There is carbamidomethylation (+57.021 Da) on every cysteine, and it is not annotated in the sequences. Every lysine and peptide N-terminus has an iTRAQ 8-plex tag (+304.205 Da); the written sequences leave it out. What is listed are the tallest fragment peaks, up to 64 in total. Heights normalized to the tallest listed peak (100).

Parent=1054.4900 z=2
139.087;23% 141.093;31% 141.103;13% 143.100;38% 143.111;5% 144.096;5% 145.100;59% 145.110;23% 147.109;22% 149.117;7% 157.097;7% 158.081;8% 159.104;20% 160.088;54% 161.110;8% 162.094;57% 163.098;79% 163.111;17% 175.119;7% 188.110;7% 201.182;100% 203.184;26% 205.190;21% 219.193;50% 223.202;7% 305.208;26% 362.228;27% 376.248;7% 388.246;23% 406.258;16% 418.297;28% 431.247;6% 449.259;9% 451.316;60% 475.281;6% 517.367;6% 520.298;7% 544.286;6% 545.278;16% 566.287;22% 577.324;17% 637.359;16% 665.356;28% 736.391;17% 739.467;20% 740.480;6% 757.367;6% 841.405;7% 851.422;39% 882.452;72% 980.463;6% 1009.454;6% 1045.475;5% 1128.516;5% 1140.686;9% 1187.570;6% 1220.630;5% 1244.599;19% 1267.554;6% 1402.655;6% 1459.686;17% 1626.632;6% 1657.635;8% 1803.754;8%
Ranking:
#1 TCVADESAEN(+0.98)CDK (0.90)
Molecular formula: C70[13C]14H138N22[15N]2O34S2
Mass error: -0.2 ppm
Intensity explained: 20%
Cleavages seen: 8 of 12
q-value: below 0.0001
From protein: Albumin (ALB, P02768)
Location: 76-88
Precursor neutral mass: 2106.965 Da
Assignments:
m/z 305.208: tag ion
m/z 406.258: b1+
m/z 451.316: y1+
m/z 566.287: b2+
m/z 637.359: a3+
m/z 665.356: b3+
m/z 736.391: b4+
m/z 841.405: y4+
m/z 851.422: b5+
m/z 980.463: b6+
m/z 1045.475: precursor-H2O++
m/z 1128.516: y7+
m/z 1267.554: b9+
m/z 1657.635: b12+

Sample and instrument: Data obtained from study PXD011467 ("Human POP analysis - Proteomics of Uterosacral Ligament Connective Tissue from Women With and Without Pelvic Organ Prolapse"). Sample: Homo sapiens. Sample conditions: material: uterosacral ligament connective tissue. The digesting enzyme was trypsin. The spectra were recorded on Q Exactive.